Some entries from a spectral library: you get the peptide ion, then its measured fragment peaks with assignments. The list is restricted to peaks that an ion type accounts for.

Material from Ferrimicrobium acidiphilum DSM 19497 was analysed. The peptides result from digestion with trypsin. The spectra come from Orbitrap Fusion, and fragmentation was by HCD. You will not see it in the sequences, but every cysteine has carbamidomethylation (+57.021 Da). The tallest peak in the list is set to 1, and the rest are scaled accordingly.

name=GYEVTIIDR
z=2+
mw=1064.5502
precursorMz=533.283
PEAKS
102.0551 [0.03] = immonium E;
136.0757 [0.13] = immonium Y;
175.1191 [0.12] = y1+;
183.1131 [0.03] = internal-VT-H2O;
193.0974 [0.74] = a2+;
201.1238 [0.06] = internal-VT;
211.1078 [0.01] = internal-EV-H2O;
221.0925 [0.48] = b2+;
229.1188 [0.05] = internal-EV;
273.1192 [0.01] = y2-NH3+;
290.1467 [0.08] = y2+;
293.1137 [0.03] = internal-YE;
309.1850 [0.02] = y5++;
322.1405 [0.02] = a3+;
350.1353 [0.34] = b3+;
386.2043 [0.01] = y3-NH3+;
403.2307 [0.25] = y3+;
421.2086 [0.03] = a4+;
449.2046 [0.04] = b4+;
516.3148 [0.25] = y4+;
524.2789 [0.07] = precursor-H2O++;
550.2536 [0.03] = b5+;
599.3527 [0.01] = y5-H2O+;
617.3631 [1.00] = y5+;
645.3289 [0.02] = b6-H2O+;
698.4194 [0.02] = y6-H2O+;
716.4312 [0.69] = y6+;
827.4621 [0.08] = y7-H2O+;
845.4741 [0.59] = y7+
Confidence: confident

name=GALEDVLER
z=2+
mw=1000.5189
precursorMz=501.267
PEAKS
101.0707 [0.09] = a2+;
129.0656 [0.07] = b2+;
157.1333 [0.03] = internal-AL-CO;
158.0921 [0.01] = y1-NH3+;
175.1186 [0.13] = y1+;
185.1286 [0.02] = internal-AL;
215.1025 [0.01] = internal-DV;
215.1388 [0.15] = internal-LE-CO;
242.1497 [0.14] = b3+;
243.1340 [0.15] = internal-LE;
245.0768 [0.02] = internal-ED;
287.1343 [0.02] = y2-NH3+;
304.1613 [0.09] = y2+;
343.1969 [0.02] = a4+;
344.1463 [0.02] = internal-EDV;
358.1611 [0.06] = internal-LED;
371.1931 [0.02] = b4+;
400.2187 [0.02] = y3-NH3+;
417.2455 [0.22] = y3+;
428.2336 [0.02] = y7-H2O++;
437.2382 [0.03] = y7++;
457.2294 [0.01] = internal-LEDV;
468.2088 [0.01] = b5-H2O+;
492.2618 [0.04] = precursor-H2O++;
516.3144 [0.31] = y4+;
614.3203 [0.02] = y5-NH3+;
631.3416 [0.88] = y5+;
742.3736 [0.15] = y6-H2O+;
760.3837 [1.00] = y6+;
873.4673 [0.27] = y7+
Confidence: confident